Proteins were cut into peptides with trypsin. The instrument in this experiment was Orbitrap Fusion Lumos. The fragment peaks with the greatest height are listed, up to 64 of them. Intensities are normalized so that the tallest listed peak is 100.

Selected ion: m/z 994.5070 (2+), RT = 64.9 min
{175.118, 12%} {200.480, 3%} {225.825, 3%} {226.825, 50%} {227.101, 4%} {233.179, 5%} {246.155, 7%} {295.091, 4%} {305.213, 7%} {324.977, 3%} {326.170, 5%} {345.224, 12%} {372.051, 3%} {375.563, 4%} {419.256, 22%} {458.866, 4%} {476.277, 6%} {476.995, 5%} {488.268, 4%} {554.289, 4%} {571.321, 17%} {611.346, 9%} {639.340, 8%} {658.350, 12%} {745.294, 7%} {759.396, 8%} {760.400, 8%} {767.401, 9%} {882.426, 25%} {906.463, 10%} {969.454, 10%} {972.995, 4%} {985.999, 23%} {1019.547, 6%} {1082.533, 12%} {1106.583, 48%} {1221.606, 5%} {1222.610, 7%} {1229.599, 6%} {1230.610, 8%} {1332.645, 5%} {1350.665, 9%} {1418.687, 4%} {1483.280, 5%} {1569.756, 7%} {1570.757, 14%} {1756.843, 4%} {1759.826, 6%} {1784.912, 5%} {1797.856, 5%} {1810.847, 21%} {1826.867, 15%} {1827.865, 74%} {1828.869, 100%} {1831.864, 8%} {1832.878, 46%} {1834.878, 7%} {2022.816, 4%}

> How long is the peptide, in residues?
The peptide has 15 residues.

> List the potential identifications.
(+304.21)-NGYQDSLFTSPEVAR
Chance of being right: 99%

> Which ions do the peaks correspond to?
175.118 = y1; 246.155 = y2; 305.213 = tag ion; 326.170 = internal PEV; 345.224 = y3; 419.256 = b1; 476.277 = b2; 554.289 = y5-17; 571.321 = y5; 611.346 = a3; 639.340 = b3; 658.350 = y6; 759.396 = y7; 767.401 = b4; 882.426 = b5; 906.463 = y8; 969.454 = b6; 985.999 = p-17^2; 1019.547 = y9; 1082.533 = b7; 1106.583 = y10; 1221.606 = y11; 1222.610 = y11 M+1; 1229.599 = b8; 1230.610 = b8 M+1; 1332.645 = y12-17; 1569.756 = y14

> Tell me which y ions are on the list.
y1, y2, y3, y5, y6, y7, y8, y9, y10, y11 and y14.

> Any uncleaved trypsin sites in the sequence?
It has none.